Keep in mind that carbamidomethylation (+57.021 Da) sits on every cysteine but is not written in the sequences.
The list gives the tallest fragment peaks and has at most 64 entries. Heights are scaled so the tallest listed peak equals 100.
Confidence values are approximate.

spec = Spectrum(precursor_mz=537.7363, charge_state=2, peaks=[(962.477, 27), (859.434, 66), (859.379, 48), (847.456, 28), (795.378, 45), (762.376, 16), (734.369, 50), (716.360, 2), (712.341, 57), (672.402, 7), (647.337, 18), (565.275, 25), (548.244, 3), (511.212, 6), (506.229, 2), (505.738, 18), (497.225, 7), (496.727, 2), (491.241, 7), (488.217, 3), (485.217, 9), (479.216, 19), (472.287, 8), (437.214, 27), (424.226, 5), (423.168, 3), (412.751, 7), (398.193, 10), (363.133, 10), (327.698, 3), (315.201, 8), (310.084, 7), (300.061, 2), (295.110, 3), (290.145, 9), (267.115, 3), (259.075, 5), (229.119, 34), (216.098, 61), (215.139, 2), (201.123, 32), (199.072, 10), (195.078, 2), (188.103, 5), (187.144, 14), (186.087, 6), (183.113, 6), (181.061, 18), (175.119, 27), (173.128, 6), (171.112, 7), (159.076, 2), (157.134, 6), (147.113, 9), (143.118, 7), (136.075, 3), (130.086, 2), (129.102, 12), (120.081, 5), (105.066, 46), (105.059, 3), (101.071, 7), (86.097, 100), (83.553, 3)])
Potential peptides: {"SQM(+15.99)FQFDR": "99%"}
Chemical formula: C46H67N13O15S
Calculated mass: 1073.4600 Da
Precursor error: -1.8 ppm
Intensity explained: 37%
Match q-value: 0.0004
Measured neutral mass: 1073.458 Da
Residues the ladder does not order: S1-Q2
Peak assignments: {"101.071": "immonium Q", "120.081": "immonium F", "175.119": "y1", "188.103": "a2", "199.072": "b2-NH3", "216.098": "b2", "290.145": "y2", "363.133": "b3", "423.168": "int. QM(+15.99)F", "437.214": "y3", "485.217": "y7-H2O++", "505.738": "parent-CH4SO++", "548.244": "y4-NH3", "565.275": "y4", "712.341": "y5", "795.378": "y6-CH4SO", "859.379": "y6"}

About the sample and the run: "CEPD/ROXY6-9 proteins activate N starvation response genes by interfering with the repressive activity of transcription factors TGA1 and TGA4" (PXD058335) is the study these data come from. Source species: Arabidopsis thaliana. The sample: strain: Col-0; material: root; treatment: biotin 150 µM, 1 h; extract: streptavidin pull-down of biotinylated proteins. Proteins were proteolysed with trypsin. Mass spectrometer: Q Exactive HF. Note that fragments of known charge are reported as if singly charged.